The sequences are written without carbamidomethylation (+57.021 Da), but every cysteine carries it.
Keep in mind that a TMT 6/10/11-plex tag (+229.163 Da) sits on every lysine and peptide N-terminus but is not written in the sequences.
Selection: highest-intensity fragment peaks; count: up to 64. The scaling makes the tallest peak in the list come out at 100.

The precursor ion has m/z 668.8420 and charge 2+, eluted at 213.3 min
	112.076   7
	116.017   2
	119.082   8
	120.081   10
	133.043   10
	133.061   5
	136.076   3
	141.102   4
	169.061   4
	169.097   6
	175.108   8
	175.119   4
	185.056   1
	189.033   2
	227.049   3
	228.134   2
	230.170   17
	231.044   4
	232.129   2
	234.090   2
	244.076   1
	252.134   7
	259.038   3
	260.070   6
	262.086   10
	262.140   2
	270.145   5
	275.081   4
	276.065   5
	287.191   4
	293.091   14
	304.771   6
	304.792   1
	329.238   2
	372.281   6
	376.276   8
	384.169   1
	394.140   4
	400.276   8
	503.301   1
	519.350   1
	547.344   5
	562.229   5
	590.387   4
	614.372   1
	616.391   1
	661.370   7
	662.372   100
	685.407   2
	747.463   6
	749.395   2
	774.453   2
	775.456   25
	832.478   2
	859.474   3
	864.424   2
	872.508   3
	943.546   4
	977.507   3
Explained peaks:
mz,ion
133.061,y1 +N
293.091,y2 +C
394.140,y3 +T
562.229,y5 +PA
287.191,b1 +G
400.276,b2 +I
547.344,b3 +F
662.372,b4 +D
775.456,b5 +I
872.508,b6 +P
943.546,b7 +A
275.081,y2-H2O
276.065,y2-NH3
372.281,a2
519.350,a3
747.463,a5
141.102,int. PA-CO
169.097,int. PA
234.090,int. TC-CO
244.076,int. TC-H2O
252.134,int. PAT-H2O
262.086,int. TC
270.145,int. PAT
120.081,imm. F
133.043,imm. C(cam)
230.170,whole tag
Peptide: GIFDIPATCN - 99%
Formula: C56[13C]4H94N13[15N]O18S
Matched intensity: 71%
Backbone bonds with an ion: 9 of 9
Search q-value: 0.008
From protein: Ependymin-related protein 4.10 (A0A411F674)
Residues: 193-202
Precursor neutral mass: 1335.669 Da
Specificity: one end was not made by the enzyme
Order not fixed by the main ion series: none

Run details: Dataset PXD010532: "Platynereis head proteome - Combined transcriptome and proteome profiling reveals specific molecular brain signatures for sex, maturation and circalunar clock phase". This sample is of Platynereis dumerilii origin. The protein sample was treated with trypsin for digestion. Measured on Q Exactive (HCD).